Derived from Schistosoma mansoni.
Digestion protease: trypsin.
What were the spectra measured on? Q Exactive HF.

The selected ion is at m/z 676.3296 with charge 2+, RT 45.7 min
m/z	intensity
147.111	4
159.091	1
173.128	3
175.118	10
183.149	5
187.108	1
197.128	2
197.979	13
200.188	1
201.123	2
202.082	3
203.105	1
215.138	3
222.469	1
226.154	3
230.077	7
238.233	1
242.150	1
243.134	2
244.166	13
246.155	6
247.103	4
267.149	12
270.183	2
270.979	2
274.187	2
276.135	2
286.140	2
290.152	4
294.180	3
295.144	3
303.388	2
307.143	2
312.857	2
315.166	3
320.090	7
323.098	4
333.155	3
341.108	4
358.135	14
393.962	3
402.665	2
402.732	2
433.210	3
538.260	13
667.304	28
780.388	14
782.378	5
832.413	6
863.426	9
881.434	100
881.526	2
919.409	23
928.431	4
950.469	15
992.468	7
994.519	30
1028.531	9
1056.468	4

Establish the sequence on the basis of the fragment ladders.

Charge 2+ and m/z 676.3296 put the neutral mass of the precursor at 1350.645 Da.

y series | from C-terminus | start H2O + H+ (19.018):
y1 175.118: +156.100 = R
y2 246.155: +71.037 = A
y4 538.260: +292.105 = maybe E + Y; order not shown
y5 667.304: +129.044 = E
y6 780.388: +113.084 = L/I
y7 881.434: +101.046 = T
y8 994.519: +113.085 = L/I
MH+ exceeds the last y ion by 357.13, corresponding to an open gap

Stepping through the b ions from the N-terminus, beginning from a proton (1.007):
b2 230.077: +229.070 = maybe D + N; order not shown
b3 358.135: +128.058 = Q

So far the sequence reads {229.070}QLTLE{292.105}AR, with masses in place of the unread parts. L stands for leucine or isoleucine, which have the same mass.

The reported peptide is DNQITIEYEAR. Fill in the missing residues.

- DN: calculated 229.070, observed 229.070
- YE: calculated 292.106, observed 292.105
The peptide's calculated mass is 1350.642 Da.

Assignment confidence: very strong
Assigned peaks: 175.118 -> y1, 197.128 -> internal IT-H2O, 202.082 -> a2, 215.138 -> internal IT, 230.077 -> b2, 242.150 -> internal QI, 243.134 -> internal IE, 246.155 -> y2, 341.108 -> b3-NH3, 358.135 -> b3, 538.260 -> y4, 667.304 -> y5, 780.388 -> y6, 863.426 -> y7-H2O, 881.434 -> y7, 994.519 -> y8